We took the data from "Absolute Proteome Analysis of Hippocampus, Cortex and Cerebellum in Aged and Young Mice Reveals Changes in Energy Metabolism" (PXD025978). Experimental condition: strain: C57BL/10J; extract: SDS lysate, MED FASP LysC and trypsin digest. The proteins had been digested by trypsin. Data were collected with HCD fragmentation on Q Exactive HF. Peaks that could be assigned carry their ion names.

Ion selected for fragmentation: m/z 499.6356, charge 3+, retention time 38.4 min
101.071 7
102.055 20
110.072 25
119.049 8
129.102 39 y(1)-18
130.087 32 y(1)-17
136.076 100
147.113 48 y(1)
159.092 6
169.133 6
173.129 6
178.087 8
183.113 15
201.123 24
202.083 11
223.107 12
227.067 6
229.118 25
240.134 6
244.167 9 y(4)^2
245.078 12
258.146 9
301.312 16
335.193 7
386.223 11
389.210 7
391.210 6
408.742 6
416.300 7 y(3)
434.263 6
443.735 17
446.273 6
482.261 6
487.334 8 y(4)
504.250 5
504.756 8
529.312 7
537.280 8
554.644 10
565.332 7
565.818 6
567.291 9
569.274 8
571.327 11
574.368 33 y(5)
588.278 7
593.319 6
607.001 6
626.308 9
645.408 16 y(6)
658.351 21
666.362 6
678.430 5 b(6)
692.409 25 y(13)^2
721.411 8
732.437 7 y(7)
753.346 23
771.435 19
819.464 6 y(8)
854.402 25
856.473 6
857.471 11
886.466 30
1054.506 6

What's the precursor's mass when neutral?
M = (m/z − 1.00728) × 3 = 1495.885 Da.

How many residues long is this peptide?
The peptide has 14 residues.

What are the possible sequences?
LPRPLTSSASAIRK
Posterior probability: 0.99
Other candidates: none in contention

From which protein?
PHD finger protein 14 (Phf14, Q9D4H9), residues 558 to 571.